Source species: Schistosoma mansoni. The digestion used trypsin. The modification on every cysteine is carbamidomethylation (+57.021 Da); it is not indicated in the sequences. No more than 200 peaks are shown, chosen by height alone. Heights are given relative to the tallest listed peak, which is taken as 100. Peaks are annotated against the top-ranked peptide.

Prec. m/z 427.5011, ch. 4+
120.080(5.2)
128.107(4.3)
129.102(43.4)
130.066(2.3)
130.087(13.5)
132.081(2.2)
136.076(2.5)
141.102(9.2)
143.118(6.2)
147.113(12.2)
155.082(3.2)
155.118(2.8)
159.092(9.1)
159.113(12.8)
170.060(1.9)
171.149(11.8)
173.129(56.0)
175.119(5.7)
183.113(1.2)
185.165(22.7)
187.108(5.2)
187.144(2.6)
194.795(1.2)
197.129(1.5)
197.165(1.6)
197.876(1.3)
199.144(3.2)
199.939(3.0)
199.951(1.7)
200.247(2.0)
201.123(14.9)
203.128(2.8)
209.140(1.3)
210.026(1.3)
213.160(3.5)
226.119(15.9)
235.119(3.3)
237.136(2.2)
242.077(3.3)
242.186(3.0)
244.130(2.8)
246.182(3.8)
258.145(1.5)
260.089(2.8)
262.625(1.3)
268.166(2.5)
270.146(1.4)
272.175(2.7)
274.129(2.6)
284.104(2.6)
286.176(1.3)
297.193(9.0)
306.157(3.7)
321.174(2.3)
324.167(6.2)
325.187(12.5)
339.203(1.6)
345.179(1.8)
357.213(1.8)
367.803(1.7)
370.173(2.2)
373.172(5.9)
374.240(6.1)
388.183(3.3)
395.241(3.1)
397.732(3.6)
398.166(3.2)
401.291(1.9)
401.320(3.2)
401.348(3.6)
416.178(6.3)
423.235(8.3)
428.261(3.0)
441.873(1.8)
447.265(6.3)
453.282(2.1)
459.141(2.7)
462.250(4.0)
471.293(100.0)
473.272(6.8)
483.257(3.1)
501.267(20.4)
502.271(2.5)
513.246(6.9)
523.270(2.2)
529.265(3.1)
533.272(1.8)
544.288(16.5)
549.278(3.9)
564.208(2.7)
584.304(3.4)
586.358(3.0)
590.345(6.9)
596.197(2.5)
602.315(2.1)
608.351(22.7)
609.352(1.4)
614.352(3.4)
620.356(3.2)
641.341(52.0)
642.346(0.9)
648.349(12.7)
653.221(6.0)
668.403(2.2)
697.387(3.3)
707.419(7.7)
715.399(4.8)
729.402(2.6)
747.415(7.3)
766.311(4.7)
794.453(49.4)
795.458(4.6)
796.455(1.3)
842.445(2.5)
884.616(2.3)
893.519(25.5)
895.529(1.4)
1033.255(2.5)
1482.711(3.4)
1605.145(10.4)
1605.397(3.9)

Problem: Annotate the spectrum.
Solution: 129.102 is y1-H2O, 130.087 is y1-NH3, 147.113 is y1, 159.113 is y3(2+), 226.119 is int(PGA), 242.077 is int(DSG-H2O), 242.186 is b2, 246.182 is y2, 258.145 is int(SGI), 260.089 is int(DSG), 268.166 is int(VVS-H2O), 286.176 is int(VVS), 306.157 is int(SVH-H2O), 324.167 is int(SVH), 325.187 is int(PGAV), 339.203 is b3-H2O, 357.213 is b3, 373.172 is int(DSGI), 374.240 is y4, 388.183 is int(KDSG), 397.732 is y8(2+), 423.235 is int(VSVH), 447.265 is y9(2+), 471.293 is y5, 473.272 is a5, 483.257 is b5-H2O, 501.267 is b5, 502.271 is b5 M+1, 586.358 is a6, 608.351 is y6, 609.352 is y6 M+1, 614.352 is b6, 697.387 is b7-H2O, 707.419 is y7, 715.399 is b7, 794.453 is y8, 795.458 is y8 M+1, 796.455 is y8 M+2, 893.519 is y9, 895.529 is b9-H2O

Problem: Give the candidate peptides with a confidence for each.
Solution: LKDSGITVVSVHPGAVK
Chance of being right: 99%
Alternatives: none found

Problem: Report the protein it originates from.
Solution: Retinol dehydrogenase 12 (A0A3Q0KVF6), residues 224 to 240 (not unique: other genes encoding it, 1).

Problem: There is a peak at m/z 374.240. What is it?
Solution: Peak m/z 374.240 -> y4: the last 4 residues (GAVK), charge 1+.